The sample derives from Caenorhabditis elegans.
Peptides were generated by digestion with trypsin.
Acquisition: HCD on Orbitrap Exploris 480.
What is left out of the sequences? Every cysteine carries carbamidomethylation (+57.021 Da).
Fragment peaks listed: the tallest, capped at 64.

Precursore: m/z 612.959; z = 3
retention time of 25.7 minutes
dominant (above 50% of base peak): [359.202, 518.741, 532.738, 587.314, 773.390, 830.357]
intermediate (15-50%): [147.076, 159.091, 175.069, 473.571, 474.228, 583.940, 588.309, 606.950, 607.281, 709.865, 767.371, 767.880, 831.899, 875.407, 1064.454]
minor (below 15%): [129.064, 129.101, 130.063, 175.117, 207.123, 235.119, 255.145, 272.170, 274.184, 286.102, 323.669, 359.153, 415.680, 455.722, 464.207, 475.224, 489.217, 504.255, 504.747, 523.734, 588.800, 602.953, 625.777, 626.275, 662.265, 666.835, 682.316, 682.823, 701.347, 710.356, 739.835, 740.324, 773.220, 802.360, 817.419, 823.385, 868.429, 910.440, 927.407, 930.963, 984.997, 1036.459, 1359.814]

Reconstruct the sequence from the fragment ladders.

Precursor m/z 612.959 at 3+ works out to 1835.855 Da neutral mass.

y ladder from the C-terminus, baseline water + proton = 19.018:
y1 175.117: +156.099 = R
y2 272.170: +97.053 = P
y3 359.202: +87.032 = S
y4 474.228: +115.026 = D
y5 587.314: +113.086 = L/I
y6 773.390: +186.076 = W
y7 910.440: +137.050 = H
Between the last y ion and the whole peptide (MH+): 926.42 = an open gap

b series read N-terminus first; origin at a proton (1.007):
b2 175.069: +174.062 = tentatively S + S
b? 662.265: +487.196 = an open gap
b? 830.357: +168.092 = a gap that may be A + P (this step gives no order)
b? 927.407: +97.050 = P
b? 1064.454: +137.047 = H

Combined: <174.062><487.196><168.092>PHWLDSPR. These steps give only the mass of each gap. L = Leu or Ile.

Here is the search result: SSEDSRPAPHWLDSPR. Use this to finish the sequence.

174.062: SS, 174.064 by calculation
487.196: EDSR, 487.203 by calculation
168.092: PA, 168.090 by calculation
Calculated mass 1835.855 Da; observed 1835.855 Da.

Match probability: 0.99
Matched peaks: 773.390 is y6 | 587.314 is y5 | 830.357 is b8 | 359.202 is y3 | 532.738 is b10++ | 474.228 is y4 | 831.899 is y14++ | 147.076 is a2 | 159.091 is Imm-W | 588.309 is y10++ | 709.865 is y12++ | 175.069 is b2 | 607.281 is precursor-NH3+++ | 1064.454 is b10 | 767.371 is y13++ | 583.940 is y15+++ | 606.950 is precursor-H2O+++ | 875.407 is y15++ | 415.680 is b8++ | 255.145 is y2-NH3 | 910.440 is y7 | 504.255 is y8++ | 464.207 is b9++ | 739.835 is b13++ | 626.275 is b11++ iso1 | 662.265 is b6 | 455.722 is y7++ | 682.823 is b12++ iso1 | 802.360 is a8 | 625.777 is b11++ | 523.734 is b10-H2O++ | 207.123 is internal PH-CO | 272.170 is y2 | 175.117 is y1 | 682.316 is b12++ | 927.407 is b9 | 823.385 is y14-NH3++ | 701.347 is y12-NH3++ | 286.102 is b3-H2O | 235.119 is internal PH